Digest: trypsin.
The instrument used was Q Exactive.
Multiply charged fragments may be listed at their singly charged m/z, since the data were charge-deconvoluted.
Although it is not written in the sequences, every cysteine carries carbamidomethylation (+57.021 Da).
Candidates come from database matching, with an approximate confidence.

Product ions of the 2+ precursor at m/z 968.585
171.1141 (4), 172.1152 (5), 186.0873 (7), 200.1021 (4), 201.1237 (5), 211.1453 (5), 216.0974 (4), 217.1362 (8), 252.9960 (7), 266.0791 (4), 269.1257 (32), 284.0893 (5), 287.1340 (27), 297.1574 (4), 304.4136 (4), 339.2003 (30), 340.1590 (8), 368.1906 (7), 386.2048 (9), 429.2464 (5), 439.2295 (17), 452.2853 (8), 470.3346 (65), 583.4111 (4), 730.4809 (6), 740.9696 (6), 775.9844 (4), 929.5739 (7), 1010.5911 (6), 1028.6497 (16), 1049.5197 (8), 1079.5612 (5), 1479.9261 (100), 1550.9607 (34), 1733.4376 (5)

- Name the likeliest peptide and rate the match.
  ANTVAPLQIVQAFLPLLK, 0.99

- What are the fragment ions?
  171.1141 [int. VA] | 186.0873 [b2] | 200.1021 [int. QA] | 201.1237 [int. TV] | 211.1453 [int. PL] | 216.0974 [int. NT] | 269.1257 [b3-H2O] | 287.1340 [b3] | 339.2003 [int. PLQ] | 368.1906 [b4-H2O] | 386.2048 [b4] | 429.2464 [int. AFLP] | 439.2295 [b5-H2O] | 452.2853 [int. PLQI] | 470.3346 [y4] | 583.4111 [y5] | 730.4809 [y6] | 775.9844 [y14 2+] | 929.5739 [y8] | 1028.6497 [y9] | 1479.9261 [y13] | 1550.9607 [y14]

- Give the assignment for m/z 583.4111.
  Identity of m/z 583.4111: y5 - the last 5 residues (LPLLK), charge 1+.